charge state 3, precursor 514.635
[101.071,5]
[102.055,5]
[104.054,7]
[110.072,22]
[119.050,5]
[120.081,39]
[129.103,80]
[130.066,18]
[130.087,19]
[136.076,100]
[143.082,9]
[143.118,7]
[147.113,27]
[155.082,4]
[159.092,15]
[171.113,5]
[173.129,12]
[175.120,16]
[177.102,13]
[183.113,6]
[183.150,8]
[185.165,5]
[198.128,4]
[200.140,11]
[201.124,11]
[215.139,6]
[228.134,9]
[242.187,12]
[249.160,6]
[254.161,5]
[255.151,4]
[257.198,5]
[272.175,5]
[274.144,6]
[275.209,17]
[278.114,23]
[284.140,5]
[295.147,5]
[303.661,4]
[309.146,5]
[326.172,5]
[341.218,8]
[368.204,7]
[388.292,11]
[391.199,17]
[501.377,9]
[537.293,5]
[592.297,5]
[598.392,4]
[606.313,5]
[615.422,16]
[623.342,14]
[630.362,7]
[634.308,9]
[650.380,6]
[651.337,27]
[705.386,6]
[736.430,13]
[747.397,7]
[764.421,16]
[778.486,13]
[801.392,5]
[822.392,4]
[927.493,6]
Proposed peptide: NPRPWLYNLLKK, probability 99%
Mods: none
Elemental formula: C74H116N20O16
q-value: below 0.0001
Species: Neurospora crassa
Observed mass: 1540.883 Da
Residues the ladder does not order: N1-R3, P4-W5
Fragment matches: 129.103 y1-H2O | 130.087 y1-NH3 | 136.076 imm. Y | 147.113 y1 | 159.092 imm. W | 257.198 y2-H2O | 275.209 y2 | 326.172 b5++ | 341.218 internal NLL | 368.204 b3 | 388.292 y3 | 391.199 internal LYN | 501.377 y4 | 537.293 internal PRPW | 598.392 y5-NH3 | 615.422 y5 | 623.342 a5 | 634.308 b5-NH3 | 650.380 internal PRPWL | 651.337 b5 | 736.430 a6 | 747.397 b6-NH3 | 764.421 b6 | 778.486 y6 | 927.493 b7

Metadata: The sample derives from Neurospora crassa. Sample conditions: strain: FGSC 2489; genotype: wild type; medium: Vogel's salts, pre-grown on 2% sucrose; treatment: cellobiose; dose: 0.5%; time: 2 minute. Proteins were proteolysed with trypsin. Instrument for these spectra: Q Exactive.